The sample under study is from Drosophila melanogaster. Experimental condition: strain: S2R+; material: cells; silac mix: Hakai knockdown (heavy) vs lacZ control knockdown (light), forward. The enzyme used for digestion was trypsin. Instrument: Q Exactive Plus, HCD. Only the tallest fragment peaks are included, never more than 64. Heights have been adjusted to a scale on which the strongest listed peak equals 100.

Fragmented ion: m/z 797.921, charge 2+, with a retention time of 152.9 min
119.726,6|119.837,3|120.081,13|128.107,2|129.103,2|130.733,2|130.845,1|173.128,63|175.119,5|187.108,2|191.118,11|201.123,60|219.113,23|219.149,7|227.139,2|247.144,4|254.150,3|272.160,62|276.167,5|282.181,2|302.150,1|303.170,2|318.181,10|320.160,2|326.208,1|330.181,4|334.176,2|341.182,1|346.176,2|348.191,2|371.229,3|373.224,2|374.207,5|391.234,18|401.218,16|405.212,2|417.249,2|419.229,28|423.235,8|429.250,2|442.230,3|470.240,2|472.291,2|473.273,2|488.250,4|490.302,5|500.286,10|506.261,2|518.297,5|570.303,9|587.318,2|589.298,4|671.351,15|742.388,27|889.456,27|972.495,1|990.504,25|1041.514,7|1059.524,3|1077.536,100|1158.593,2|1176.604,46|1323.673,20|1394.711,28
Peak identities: y1 (175.119) | y2 (276.167) | y3 (423.235) | y4 (570.303) | y5 (671.351) | y6 (742.388) | y7 (889.456) | y8 (990.504) | y9 (1077.536) | y10 (1176.604) | y11 (1323.673) | y12 (1394.711) | b2 (201.123) | b3 (272.160) | b4 (419.229) | b5 (518.297) | y8-H2O (972.495) | y9-H2O (1059.524) | y10-H2O (1158.593) | b3-H2O (254.150) | b4-H2O (401.218) | b5-H2O (500.286) | b6-H2O (587.318) | a2 (173.128) | a4 (391.234) | a5 (490.302) | internal VS (187.108) | internal AF-CO (191.118) | internal AF (219.113) | internal FV-CO (219.149) | internal FV (247.144) | internal TFA-H2O (302.150) | internal VAF (318.181) | internal TFA (320.160) | internal FVS (334.176) | internal AFVS (405.212) | internal VAFV (417.249) | F immonium (120.081)
Candidate sequences:
1. TVAFVSTFATFFTR [confident]
Modified residues: none
Formula: C77H111N17O20
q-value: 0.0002
Species: Drosophila melanogaster
Precursor neutral mass: 1593.827 Da
Stretches of unproven order: T1-V2